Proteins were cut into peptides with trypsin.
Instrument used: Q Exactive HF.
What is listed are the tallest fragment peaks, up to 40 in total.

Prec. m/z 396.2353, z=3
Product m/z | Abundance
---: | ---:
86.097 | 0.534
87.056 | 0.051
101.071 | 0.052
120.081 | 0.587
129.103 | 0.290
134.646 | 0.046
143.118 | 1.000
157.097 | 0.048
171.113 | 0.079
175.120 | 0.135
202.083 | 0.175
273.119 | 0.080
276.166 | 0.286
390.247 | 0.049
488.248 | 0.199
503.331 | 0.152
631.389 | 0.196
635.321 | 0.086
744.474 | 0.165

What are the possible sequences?
GINSALQLSKR - 0.99

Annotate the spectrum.
y1 = 175.120, y3 = 390.247, y4 = 503.331, y5 = 631.389, y6 = 744.474, b2 = 171.113, a2 = 143.118, int(NS) = 202.083, int(NSA) = 273.119, Imm-L/I = 86.097, Imm-N = 87.056, Imm-Q = 101.071

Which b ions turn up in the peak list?
b2.

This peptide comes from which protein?
Ribonucleoside-diphosphate reductase (nrdE2, A0A4Y3QIJ3, Microbacterium testaceum), residues 199 to 209 (other genes whose proteins hold it: 5).

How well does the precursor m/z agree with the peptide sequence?
Computed m/z 396.2349, giving +0.9 ppm error.

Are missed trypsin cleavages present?
1, located after K10.